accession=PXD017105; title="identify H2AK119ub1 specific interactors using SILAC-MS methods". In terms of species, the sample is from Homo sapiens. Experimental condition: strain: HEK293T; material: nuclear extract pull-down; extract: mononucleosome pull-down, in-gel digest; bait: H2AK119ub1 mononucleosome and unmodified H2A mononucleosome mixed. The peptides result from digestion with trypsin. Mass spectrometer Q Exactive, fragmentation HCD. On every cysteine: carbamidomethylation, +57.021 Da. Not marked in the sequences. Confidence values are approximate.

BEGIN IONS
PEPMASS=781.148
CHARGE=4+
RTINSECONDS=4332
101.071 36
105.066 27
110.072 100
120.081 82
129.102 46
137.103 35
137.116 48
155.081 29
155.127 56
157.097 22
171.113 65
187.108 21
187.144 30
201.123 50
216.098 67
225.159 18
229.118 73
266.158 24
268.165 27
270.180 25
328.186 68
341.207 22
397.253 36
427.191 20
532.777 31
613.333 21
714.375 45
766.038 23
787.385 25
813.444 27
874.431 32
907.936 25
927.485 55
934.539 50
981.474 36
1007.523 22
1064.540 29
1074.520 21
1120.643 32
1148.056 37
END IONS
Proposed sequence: LGVSQQTIFSVFHNDAAELHNVTTDLEK[+8.0142]
Chance of being right: 0.90
Mods: a heavy SILAC label on K28
Intensity explained: 70%
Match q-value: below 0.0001
Protein: DNA ligase 4 (LIG4, P49917)
Residues the ladder does not order: L1-G2, S4-Q6, S10-V11, H13-L19, V22-D25, L26-E27
Peak annotations:
m/z 155.127: y1
m/z 397.253: y3
m/z 813.444: y7
m/z 927.485: y8
m/z 1064.540: y9
m/z 532.777: y9(2+)
m/z 907.936: y16(2+)
m/z 981.474: y17(2+)
m/z 1074.520: y19(2+)
m/z 1148.056: y20(2+)
m/z 171.113: b2
m/z 270.180: b3
m/z 613.333: b6
m/z 714.375: b7
m/z 137.116: y1-18
m/z 266.158: y2-18
m/z 129.102: int GV-28
m/z 157.097: int GV
m/z 187.108: int VS
m/z 201.123: int VT
m/z 216.098: int SQ
m/z 229.118: int DL
m/z 101.071: immonium Q
m/z 110.072: immonium H
m/z 120.081: immonium F